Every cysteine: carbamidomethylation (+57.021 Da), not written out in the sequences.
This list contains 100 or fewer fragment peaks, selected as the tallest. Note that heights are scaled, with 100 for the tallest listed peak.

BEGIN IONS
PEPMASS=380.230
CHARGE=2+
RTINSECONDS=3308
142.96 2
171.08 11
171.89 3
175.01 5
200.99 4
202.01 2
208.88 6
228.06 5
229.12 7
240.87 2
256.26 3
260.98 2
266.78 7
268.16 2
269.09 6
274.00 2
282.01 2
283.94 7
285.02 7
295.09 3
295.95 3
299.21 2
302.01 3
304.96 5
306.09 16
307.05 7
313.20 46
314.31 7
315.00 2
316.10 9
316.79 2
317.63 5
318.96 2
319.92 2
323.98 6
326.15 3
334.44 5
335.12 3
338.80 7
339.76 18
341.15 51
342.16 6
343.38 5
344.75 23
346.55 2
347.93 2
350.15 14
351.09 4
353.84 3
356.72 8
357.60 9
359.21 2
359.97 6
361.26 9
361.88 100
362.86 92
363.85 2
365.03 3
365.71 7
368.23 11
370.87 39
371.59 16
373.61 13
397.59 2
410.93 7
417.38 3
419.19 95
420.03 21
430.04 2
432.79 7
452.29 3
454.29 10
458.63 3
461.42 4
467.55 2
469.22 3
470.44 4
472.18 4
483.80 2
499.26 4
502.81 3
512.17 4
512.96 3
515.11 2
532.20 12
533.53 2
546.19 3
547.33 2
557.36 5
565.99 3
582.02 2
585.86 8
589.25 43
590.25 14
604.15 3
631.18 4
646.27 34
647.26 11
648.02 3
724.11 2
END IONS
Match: LGGIIMR 99%
Elemental formula: C33H62N10O8S
Monoisotopic mass: 758.4473 Da
Residues whose order the peaks leave open: none
Fragment annotation: 171.08 is b2, 175.01 is y1, 228.06 is b3, 306.09 is y2, 341.15 is b4, 370.87 is precursor-H2O^2+, 419.19 is y3, 420.03 is y3 M+1, 454.29 is b5, 532.20 is y4, 589.25 is y5, 590.25 is y5 M+1, 646.27 is y6, 647.26 is y6 M+1

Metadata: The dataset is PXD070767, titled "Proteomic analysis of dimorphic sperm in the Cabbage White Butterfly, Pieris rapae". The sample was prepared from Pieris rapae rapae. The study characterizes the sperm proteome of the Cabbage White butterfly, comparing fertilizing eupyrene sperm with anucleate apyrene sperm. Sperm morphs were separated by panning from wild-caught adult males, pooled three males per biological replicate (six per morph), and analyzed label-free with technical replicates. The peptides result from digestion with trypsin. How were the spectra acquired? On Orbitrap Fusion Lumos, using CID. MS2 resolution: low (0.5 m/z tolerance).